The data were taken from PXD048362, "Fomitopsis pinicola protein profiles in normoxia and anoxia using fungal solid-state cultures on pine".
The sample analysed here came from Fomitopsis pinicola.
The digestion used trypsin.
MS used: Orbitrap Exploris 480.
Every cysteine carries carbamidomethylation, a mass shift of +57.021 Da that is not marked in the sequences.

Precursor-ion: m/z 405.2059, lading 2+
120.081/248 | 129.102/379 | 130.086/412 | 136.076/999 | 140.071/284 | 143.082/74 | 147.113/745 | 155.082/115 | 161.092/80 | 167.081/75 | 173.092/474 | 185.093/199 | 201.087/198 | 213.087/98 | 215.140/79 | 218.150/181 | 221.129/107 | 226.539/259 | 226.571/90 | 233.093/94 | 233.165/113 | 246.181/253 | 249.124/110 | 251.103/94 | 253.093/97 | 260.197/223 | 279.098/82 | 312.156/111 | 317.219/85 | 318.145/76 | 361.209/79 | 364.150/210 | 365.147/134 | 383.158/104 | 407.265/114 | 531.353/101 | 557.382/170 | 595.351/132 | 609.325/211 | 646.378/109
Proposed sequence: AETFDVK
Confidence: strong, 95%
Modifications: none
Theoretical neutral mass: 808.3967 Da
Precursor mass error: +0.7 ppm
Matched intensity: 41%
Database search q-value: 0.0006
Stretches of unproven order: A1-E2, T3-F4
Fragment matches:
147.113,y1
173.092,a2
130.086,y1-NH3
129.102,y1-H2O
246.181,y2
120.081,F immonium
609.325,y5
364.150,internal TFD
201.087,b2
361.209,y3